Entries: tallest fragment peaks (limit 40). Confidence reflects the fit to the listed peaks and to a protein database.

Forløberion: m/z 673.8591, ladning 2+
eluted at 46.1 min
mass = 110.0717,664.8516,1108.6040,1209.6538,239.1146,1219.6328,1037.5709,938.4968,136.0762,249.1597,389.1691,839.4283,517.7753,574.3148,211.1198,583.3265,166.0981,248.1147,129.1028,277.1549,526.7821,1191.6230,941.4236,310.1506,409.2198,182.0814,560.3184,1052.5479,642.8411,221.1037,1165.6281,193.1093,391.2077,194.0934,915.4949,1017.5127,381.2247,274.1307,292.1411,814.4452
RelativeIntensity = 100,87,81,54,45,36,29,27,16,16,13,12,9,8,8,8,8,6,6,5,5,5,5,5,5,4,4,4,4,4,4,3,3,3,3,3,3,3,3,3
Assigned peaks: 110.07 -> imm(H), 136.08 -> imm(Y), 182.08 -> y1, 211.12 -> a2, 221.10 -> b2-H2O, 239.11 -> b2, 277.15 -> y2-H2O, 292.14 -> b3-H2O, 310.15 -> b3, 381.22 -> a4, 391.21 -> b4-H2O, 409.22 -> b4, 517.78 -> b10-H2O^2+, 526.78 -> b10^2+, 574.31 -> b11-H2O^2+, 583.33 -> b11^2+, 664.85 -> parent-H2O^2+, 839.43 -> y7, 938.50 -> y8, 1037.57 -> y9, 1052.55 -> b10, 1108.60 -> y10, 1165.63 -> b11, 1191.62 -> y11-H2O, 1209.65 -> y11
Interpretation: HTAVVTRTGELY (very high, 99%)
Mods: none
Calculated mass: 1345.6990 Da
Share of listed intensity explained: 82%
Backbone bonds with an ion: 7 of 11
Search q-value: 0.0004
From protein: RCC1 domain-containing protein 1 (RCCD1, A6NED2)
Location: 311-322
Taxon: Homo sapiens
Order not shown by the fragments: T6-E10

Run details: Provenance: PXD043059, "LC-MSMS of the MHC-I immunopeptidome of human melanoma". This sample is of Homo sapiens origin. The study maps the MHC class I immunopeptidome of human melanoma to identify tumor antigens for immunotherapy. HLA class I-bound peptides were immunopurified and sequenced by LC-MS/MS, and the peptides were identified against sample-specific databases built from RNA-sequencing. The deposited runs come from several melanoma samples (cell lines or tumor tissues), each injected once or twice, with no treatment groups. The sample: extract: MHC class I immunoprecipitated peptides. Take into account that no protease digestion was applied to these peptides. Data acquired on orbitrap.